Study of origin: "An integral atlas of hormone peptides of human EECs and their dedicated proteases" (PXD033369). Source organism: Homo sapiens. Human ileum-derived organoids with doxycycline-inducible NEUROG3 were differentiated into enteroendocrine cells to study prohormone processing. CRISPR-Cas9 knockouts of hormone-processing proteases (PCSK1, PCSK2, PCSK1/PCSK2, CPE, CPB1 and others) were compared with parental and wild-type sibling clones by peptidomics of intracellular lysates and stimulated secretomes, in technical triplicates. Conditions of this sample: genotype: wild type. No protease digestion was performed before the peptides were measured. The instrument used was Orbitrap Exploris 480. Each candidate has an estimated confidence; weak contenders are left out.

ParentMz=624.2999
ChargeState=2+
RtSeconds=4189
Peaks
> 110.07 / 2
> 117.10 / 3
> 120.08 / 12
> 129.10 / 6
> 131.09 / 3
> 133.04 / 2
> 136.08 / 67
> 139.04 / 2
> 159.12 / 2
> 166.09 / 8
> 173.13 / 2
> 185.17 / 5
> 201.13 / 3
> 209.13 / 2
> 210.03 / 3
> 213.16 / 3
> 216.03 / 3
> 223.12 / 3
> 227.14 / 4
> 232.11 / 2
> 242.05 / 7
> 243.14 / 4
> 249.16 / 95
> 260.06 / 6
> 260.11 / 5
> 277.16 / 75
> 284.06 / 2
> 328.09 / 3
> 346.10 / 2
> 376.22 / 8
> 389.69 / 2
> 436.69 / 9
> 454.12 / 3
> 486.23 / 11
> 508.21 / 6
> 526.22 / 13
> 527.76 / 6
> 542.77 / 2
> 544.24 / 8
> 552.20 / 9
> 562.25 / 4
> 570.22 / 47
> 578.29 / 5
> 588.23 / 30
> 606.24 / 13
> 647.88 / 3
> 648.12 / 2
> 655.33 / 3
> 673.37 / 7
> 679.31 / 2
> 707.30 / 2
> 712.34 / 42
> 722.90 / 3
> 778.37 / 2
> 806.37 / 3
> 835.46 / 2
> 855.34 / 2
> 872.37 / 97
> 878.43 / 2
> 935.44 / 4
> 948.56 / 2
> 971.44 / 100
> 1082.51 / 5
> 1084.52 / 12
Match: YLVC(+57.02)GERGFF (99%)
Modifications: carbamidomethylation on C4
Chemical formula: C58H82N14O15S
Calculated monoisotopic mass: 1246.5805 Da
Intensity explained: 70%
Backbone bonds with an ion: 7 of 9
Observed mass: 1246.585 Da
Peaks accounted for: F immonium = 120.08, C(cam) immonium = 133.04, Y immonium = 136.08, y1 = 166.09, internal LV-CO = 185.17, internal LV = 213.16, internal VC(+57.02)-CO = 232.11, a2 = 249.16, internal VC(+57.02) = 260.11, b2 = 277.16, b3 = 376.22, y7^2 = 436.69, y8^2 = 486.23, y9^2 = 542.77, y5 = 655.33, y6 = 712.34, y7-NH3 = 855.34, y7 = 872.37, b8 = 935.44, y8 = 971.44, b9 = 1082.51, y9 = 1084.52